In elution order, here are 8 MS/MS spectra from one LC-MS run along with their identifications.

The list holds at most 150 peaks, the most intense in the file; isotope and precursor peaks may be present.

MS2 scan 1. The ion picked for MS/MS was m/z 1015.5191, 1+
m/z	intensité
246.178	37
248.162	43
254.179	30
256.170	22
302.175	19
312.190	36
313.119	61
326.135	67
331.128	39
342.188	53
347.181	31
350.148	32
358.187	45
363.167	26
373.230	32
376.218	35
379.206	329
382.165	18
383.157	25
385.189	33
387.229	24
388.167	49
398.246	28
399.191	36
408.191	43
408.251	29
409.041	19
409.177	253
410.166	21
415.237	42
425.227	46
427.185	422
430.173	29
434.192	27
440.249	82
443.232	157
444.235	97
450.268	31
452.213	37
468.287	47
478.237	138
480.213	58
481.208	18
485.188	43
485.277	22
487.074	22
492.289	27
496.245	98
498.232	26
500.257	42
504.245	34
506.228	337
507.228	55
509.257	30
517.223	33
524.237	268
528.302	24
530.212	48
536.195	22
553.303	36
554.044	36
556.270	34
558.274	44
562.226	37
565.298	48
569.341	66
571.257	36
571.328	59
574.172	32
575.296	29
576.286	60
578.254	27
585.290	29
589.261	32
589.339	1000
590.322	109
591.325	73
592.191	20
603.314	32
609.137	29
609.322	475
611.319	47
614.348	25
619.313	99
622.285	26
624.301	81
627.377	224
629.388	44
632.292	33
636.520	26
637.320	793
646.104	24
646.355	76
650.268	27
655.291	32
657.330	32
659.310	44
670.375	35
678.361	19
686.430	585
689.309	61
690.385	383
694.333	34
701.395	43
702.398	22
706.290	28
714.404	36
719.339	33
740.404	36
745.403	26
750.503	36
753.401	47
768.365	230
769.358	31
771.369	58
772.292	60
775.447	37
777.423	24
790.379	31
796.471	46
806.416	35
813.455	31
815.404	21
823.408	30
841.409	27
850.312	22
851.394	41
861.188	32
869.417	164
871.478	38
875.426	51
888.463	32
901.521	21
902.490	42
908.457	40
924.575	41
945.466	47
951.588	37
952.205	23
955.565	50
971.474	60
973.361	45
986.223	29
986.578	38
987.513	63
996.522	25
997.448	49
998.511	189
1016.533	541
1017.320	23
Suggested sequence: (pyro)-QVDTPIMTK (99%)
Elemental formula: C44H74N10O15S | Precursor mass error: +6.1 ppm | Neutral mass: 1014.512 Da
What each peak is:
y2 248.16
y3 379.21
y4 492.29
y5 589.34
y6 690.39
b3 326.14
b4 427.19
b5 524.24
b6 637.32
b7 768.37
b8 869.42
y5-H2O 571.33
b4-H2O 409.18
b4-NH3 410.17
b5-H2O 506.23
b6-H2O 619.31
b8-H2O 851.39
a4 399.19
a5 496.25
a6 609.32
a8 841.41
precursor-NH3 998.51
int TPI 312.19
int PIM 342.19
int TPIM 443.23
int TPIM M+1 444.24
b5-H2O M+1 507.23
b7 M+1 769.36

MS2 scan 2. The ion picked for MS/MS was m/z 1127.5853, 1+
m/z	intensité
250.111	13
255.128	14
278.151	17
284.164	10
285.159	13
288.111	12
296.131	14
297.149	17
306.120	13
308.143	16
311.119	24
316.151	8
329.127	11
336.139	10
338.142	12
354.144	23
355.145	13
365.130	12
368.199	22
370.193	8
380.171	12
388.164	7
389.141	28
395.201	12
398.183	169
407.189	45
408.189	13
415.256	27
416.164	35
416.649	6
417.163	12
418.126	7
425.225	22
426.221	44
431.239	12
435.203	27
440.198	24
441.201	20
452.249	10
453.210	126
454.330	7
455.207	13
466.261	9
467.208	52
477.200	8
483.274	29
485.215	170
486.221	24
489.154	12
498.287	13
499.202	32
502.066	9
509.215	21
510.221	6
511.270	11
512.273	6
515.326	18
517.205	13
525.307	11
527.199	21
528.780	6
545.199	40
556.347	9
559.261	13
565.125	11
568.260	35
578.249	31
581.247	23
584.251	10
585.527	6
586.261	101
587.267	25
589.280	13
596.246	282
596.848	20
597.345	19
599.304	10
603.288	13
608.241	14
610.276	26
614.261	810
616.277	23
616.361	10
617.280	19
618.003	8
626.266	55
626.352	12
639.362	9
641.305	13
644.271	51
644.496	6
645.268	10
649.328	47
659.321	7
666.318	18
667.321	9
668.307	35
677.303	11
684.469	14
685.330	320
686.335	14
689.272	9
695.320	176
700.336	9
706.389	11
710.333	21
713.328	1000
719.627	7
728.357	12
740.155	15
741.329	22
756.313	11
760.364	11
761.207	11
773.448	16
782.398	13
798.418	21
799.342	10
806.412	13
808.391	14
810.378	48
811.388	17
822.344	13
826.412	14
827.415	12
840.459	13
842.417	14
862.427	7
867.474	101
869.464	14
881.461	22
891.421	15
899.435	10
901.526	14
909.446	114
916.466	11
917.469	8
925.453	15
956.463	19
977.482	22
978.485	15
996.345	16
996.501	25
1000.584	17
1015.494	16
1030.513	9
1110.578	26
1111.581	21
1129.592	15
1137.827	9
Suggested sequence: PYHSEVPVSL (99%)
Elemental formula: C52H78N12O16 | Precursor mass error: +10.8 ppm | Neutral mass: 1126.578 Da
What each peak is:
y4 415.26
y9 1030.51
b3 398.18
b4 485.22
b5 614.26
b6 713.33
b7 810.38
b8 909.45
b5-H2O 596.25
b6-H2O 695.32
a3 370.19
a5 586.26
a6 685.33
a8 881.46
int PVS 284.16
int SEV 316.15
int HSE 354.14
int YHS 388.16
int HSEV 453.21
int YHSE 517.21
b4 M+1 486.22
a5 M+1 587.27
a6 M+1 686.34
b7 M+1 811.39

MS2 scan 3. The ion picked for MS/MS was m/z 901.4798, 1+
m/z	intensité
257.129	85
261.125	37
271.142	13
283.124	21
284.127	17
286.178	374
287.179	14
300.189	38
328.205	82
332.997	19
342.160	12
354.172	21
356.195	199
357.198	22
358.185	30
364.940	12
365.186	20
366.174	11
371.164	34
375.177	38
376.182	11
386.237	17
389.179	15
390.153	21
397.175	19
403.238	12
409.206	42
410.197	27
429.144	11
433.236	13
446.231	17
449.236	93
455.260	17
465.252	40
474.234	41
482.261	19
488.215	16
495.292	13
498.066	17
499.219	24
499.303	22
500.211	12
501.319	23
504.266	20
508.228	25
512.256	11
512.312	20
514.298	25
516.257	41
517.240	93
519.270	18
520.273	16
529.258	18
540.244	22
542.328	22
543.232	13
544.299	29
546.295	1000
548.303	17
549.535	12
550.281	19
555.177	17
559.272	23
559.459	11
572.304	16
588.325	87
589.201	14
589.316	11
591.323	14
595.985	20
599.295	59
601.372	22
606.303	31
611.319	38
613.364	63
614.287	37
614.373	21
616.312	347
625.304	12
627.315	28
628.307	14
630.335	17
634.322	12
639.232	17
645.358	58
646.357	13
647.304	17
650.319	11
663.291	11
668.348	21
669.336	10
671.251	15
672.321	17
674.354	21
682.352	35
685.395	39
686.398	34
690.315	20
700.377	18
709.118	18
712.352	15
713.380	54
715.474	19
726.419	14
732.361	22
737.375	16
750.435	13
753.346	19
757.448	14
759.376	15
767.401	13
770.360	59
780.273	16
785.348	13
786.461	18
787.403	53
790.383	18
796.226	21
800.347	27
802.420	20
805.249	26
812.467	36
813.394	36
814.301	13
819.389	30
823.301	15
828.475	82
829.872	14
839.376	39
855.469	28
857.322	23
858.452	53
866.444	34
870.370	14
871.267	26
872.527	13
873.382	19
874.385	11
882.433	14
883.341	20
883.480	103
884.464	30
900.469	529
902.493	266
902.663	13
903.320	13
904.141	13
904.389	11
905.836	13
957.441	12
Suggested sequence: GQAVPYPGL (99%)
Elemental formula: C42H64N10O12 | Precursor mass error: +2.2 ppm | Neutral mass: 900.473 Da
What each peak is:
y3 286.18
y4 449.24
y5 546.30
y6 645.36
b3 257.13
b4 356.20
b6 616.31
b7 713.38
b8 770.36
b6-NH3 599.30
b8-NH3 753.35
a4 328.21
a6 588.33
precursor-H2O 883.48
precursor-NH3 884.46
int PY 261.13
y3 M+1 287.18
b4 M+1 357.20
y6 M+1 646.36

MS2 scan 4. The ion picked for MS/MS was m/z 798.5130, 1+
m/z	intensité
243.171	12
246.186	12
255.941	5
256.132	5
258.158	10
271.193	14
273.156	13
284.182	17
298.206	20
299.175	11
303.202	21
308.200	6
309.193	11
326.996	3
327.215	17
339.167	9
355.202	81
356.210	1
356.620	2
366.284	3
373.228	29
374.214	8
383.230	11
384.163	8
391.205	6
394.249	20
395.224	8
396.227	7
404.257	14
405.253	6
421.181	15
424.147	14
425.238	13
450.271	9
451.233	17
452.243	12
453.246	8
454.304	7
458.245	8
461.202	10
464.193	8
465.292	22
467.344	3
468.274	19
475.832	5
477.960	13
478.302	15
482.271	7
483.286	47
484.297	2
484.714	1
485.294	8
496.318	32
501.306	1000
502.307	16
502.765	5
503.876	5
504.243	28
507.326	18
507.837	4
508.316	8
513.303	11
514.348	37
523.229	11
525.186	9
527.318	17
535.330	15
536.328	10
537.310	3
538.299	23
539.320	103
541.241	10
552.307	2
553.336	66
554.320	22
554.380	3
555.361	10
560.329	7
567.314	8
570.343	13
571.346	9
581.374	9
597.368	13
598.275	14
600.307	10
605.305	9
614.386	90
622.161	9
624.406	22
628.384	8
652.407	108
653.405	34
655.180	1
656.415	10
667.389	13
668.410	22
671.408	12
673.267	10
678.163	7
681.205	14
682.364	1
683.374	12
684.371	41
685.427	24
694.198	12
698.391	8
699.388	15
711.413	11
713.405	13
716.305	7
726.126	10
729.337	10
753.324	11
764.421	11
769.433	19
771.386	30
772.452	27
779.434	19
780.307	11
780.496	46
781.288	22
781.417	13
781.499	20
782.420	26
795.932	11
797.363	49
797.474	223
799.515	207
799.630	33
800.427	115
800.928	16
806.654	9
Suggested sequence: IAIPTGVK (99%)
Elemental formula: C37H67N9O10 | Precursor mass error: +5.8 ppm | Neutral mass: 797.506 Da
What each peak is:
y2 246.19
y3 303.20
y4 404.26
y5 501.31
y6 614.39
y7 685.43
b3 298.21
b5 496.32
b6 553.34
b7 652.41
y5-H2O 483.29
y5-NH3 484.30
y6-NH3 597.37
y7-NH3 668.41
b5-H2O 478.30
b6-H2O 535.33
a7 624.41
precursor-H2O 780.50
int PTG 256.13
int PTGV 355.20
int AIPT 383.23
int PTGV M+1 356.21
y4 M+1 405.25
y5 M+1 502.31
b6-H2O M+1 536.33
b7 M+1 653.41
precursor-H2O M+1 781.50

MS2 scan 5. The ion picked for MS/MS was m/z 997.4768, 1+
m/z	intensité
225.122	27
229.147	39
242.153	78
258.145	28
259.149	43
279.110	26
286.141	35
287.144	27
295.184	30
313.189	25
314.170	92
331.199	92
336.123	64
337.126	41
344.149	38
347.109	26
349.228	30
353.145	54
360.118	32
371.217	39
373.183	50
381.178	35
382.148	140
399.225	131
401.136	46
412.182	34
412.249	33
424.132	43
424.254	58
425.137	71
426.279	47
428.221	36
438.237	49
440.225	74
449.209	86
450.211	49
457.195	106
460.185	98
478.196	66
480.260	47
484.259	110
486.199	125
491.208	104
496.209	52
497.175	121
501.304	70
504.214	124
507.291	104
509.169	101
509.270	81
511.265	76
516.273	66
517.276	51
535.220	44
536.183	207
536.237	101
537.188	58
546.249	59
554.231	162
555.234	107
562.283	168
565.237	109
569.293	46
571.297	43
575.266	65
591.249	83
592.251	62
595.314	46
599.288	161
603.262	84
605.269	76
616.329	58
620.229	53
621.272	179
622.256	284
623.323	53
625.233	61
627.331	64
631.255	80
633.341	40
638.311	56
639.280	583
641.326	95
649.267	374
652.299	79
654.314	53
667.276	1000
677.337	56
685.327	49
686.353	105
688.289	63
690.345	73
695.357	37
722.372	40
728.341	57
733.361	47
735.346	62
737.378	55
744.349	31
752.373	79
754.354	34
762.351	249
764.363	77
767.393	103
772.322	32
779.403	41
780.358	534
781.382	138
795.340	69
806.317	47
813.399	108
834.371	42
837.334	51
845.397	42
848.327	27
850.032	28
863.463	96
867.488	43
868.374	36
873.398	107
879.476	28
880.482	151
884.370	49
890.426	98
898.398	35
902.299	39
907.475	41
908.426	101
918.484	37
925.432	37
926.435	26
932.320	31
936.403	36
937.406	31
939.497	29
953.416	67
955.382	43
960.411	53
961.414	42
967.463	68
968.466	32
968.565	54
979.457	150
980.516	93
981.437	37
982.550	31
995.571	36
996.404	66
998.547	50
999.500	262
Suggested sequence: SMYDGLLQA (99%)
Elemental formula: C43H68N10O15S | Precursor mass error: +10.9 ppm | Neutral mass: 996.470 Da
What each peak is:
y3 331.20
y5 501.30
y6 616.33
y7 779.40
b3 382.15
b4 497.18
b6 667.28
b7 780.36
b8 908.43
y3-H2O 313.19
y4-H2O 426.28
y6-NH3 599.29
b5-H2O 536.18
b6-H2O 649.27
b7-H2O 762.35
b8-H2O 890.43
a6 639.28
a7 752.37
precursor-H2O 979.46
int DGL 286.14
int YDG 336.12
int DGLL 399.23
int YDGL 449.21
int YDGL M+1 450.21
b5-H2O M+1 537.19

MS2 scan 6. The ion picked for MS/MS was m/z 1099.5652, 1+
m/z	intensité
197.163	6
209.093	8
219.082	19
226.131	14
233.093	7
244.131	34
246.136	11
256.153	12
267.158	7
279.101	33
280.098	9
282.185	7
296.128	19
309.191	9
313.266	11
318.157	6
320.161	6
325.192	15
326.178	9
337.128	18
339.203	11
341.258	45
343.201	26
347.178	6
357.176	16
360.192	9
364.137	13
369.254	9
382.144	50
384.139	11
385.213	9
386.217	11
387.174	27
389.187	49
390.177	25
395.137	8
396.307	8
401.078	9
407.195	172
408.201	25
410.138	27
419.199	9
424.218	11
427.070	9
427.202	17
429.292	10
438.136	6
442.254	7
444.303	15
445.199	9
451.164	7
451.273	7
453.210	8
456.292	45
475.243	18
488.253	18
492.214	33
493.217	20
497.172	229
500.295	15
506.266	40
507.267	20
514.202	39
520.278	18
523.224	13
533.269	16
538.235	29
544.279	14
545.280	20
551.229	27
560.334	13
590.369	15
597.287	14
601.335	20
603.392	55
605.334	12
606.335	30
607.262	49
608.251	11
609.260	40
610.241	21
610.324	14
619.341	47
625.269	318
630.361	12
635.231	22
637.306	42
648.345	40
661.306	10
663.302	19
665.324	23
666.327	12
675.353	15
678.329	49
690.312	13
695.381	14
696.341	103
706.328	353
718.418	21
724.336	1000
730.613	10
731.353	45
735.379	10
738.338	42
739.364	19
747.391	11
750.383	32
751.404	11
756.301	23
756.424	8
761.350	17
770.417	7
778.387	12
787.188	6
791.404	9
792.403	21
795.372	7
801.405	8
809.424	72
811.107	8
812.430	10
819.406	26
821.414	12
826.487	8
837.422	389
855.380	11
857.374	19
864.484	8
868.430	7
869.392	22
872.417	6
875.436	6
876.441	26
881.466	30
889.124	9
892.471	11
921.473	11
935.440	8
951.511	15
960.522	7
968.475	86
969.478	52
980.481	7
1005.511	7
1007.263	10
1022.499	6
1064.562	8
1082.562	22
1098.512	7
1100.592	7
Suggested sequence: SMYDKVLML (99%)
Elemental formula: C49H82N10O14S2 | Precursor mass error: +11.4 ppm | Neutral mass: 1098.558 Da
What each peak is:
y5 603.39
y6 718.42
b2 219.08
b3 382.14
b4 497.17
b5 625.27
b6 724.34
b7 837.42
b5-H2O 607.26
b6-H2O 706.33
b7-H2O 819.41
a6 696.34
a7 809.42
int DK 244.13
int YD 279.10
int KVL 341.26
int DKV 343.20
int YDK 407.20
int MYD 410.14
int YDKV 506.27
int MYDK 538.24
int YDK M+1 408.20
int YDKV M+1 507.27

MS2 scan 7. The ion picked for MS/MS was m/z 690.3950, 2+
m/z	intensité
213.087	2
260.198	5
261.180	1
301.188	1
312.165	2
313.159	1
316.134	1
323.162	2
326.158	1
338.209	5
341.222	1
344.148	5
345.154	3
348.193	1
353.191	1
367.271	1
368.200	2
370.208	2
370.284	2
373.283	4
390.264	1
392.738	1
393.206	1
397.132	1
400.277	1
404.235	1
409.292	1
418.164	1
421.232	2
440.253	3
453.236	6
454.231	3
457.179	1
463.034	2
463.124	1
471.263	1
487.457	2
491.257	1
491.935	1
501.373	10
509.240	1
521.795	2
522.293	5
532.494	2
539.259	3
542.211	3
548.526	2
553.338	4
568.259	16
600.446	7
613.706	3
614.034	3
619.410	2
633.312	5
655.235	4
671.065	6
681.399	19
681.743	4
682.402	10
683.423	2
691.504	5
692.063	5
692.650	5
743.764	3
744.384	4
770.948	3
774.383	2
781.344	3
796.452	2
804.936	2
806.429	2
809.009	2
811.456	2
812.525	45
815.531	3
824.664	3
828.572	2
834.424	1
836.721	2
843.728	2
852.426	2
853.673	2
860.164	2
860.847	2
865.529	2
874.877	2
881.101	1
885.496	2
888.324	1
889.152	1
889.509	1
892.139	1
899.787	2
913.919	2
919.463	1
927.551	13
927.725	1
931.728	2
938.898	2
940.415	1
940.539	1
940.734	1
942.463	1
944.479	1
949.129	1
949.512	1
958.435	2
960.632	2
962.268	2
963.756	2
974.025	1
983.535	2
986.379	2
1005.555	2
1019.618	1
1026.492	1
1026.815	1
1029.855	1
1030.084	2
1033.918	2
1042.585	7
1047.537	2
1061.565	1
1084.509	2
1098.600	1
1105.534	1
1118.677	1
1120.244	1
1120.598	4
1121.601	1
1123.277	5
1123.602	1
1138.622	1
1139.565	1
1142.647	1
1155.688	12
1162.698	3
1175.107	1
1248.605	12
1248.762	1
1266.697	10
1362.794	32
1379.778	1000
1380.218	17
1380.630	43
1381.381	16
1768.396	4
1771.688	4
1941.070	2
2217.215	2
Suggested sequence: (pyro)-QLLDDPDVKIKL (90%)
Elemental formula: C63H106N14O20 | Precursor mass error: +3.4 ppm | Neutral mass: 1378.775 Da
What each peak is:
y2 260.20
y3 373.28
y4 501.37
y5 600.45
y7 812.53
y8 927.55
y9 1042.59
y9 2+ 521.80
y10 1155.69
b3 338.21
b4 453.24
b5 568.26
b10 1120.60
y10-NH3 1138.62
precursor-H2O 2+ 681.40
precursor 1379.78
b10 M+1 1121.60

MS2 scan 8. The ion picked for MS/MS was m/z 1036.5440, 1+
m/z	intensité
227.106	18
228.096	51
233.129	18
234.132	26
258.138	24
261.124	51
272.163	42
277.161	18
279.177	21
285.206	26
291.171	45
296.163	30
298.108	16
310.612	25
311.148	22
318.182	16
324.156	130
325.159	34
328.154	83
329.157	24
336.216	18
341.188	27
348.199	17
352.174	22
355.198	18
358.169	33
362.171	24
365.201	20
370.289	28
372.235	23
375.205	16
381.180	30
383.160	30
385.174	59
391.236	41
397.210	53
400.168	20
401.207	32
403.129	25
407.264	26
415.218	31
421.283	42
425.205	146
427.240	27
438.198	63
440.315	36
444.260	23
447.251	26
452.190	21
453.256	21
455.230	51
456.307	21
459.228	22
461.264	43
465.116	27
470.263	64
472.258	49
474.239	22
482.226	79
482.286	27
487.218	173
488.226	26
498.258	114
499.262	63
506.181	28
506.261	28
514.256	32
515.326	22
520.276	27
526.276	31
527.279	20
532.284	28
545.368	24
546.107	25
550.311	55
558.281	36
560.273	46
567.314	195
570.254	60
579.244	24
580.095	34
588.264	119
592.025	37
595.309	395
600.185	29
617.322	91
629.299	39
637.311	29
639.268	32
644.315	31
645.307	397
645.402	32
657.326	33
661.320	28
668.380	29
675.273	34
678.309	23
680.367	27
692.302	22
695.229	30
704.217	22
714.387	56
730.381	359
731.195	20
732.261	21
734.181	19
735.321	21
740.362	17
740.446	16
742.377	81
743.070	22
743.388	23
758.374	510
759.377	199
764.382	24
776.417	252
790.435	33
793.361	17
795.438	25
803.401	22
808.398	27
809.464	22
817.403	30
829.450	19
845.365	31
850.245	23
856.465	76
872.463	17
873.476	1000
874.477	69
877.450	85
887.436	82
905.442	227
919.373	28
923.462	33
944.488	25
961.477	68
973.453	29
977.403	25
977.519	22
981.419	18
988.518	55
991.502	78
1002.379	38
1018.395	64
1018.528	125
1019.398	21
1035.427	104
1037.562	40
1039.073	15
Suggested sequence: YPPETGLFL (99%)
Elemental formula: C51H73N9O14 | Precursor mass error: +8.7 ppm | Neutral mass: 1035.537 Da
What each peak is:
y2 279.18
y5 550.31
y7 776.42
y8 873.48
b2 261.12
b3 358.17
b4 487.22
b5 588.26
b7 758.37
b8 905.44
b5-H2O 570.25
b7-H2O 740.36
b8-H2O 887.44
a2 233.13
a4 459.23
a5 560.27
a7 730.38
a8 877.45
precursor-H2O 1018.53
int PE 227.11
int TGL 272.16
int GLF 318.18
int PPE 324.16
int PET 328.15
int PETG 385.17
int ETGL 401.21
int PPET 425.21
int PPETG 482.23
int PETGL 498.26
int PPETGL 595.31
int PPE M+1 325.16
int PET M+1 329.16
b4 M+1 488.23
int PETGL M+1 499.26
b7 M+1 759.38
y8 M+1 874.48

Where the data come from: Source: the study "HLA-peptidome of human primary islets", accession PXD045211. Source species: Homo sapiens. Islets lysed by bead beating in IGEPAL buffer; HLA-I complexes immunoprecipitated with W6/32 beads, peptides acid-eluted, 5 kDa filtered, C18 cleaned; nanoElute Aurora C18 60 min gradient on timsTOF SCP, DDA-PASEF. Proteolytic digestion was not part of the sample preparation. Recorded on timsTOF SCP.